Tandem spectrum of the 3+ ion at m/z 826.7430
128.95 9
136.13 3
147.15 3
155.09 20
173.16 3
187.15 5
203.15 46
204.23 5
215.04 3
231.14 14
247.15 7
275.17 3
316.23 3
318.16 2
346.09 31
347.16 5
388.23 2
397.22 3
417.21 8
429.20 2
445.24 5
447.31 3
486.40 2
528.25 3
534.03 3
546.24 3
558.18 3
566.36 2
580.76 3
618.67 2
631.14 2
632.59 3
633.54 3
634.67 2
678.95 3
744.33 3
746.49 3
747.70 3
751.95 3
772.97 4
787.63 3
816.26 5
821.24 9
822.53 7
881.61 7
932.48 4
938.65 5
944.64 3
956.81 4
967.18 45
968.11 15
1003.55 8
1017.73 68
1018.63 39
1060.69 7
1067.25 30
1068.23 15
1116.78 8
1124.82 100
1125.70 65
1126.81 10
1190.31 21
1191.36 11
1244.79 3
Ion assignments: 147.15 y1 +K; 275.17 y2 +K; 388.23 y3 +L; 746.49 y6 +INM; 1003.55 y8 +QE; 566.36 y9++ +K; 1244.79 y10 +I; 751.95 y12++ +EE; 938.65 y15++ +DEE; 967.18 y16++ +G; 1017.73 y17++ +T; 1067.25 y18++ +V; 1124.82 y19++ +D; 1190.31 y20++ +M; 231.14 b2 +VM; 346.09 b3 +D; 445.24 b4 +V; 546.24 b5 +T; 128.95 y1-H2O; 528.25 b5-H2O; 203.15 a2; 318.16 a3
Best match: VMDVTGDEEEEIKQEINMLKK, firm
Elemental formula: C104H176N26O39S2 | Calculated monoisotopic mass: 2477.2029 Da | Bonds covered: 14 of 20 | Organism: Mus musculus | Precursor neutral mass: 2477.207 Da

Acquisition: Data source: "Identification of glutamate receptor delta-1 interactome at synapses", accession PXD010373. The sample under study is from Mus musculus. Conditions of this sample: strain: Swiss; material: brain synaptic membrane fraction; time: postnatal day 15; extract: immunoprecipitation, on-bead tryptic digest. For digestion, trypsin was used. Instrument and fragmentation method: Orbitrap Fusion Lumos, HCD. Fragments were measured at unit resolution, so match them within 0.5 m/z.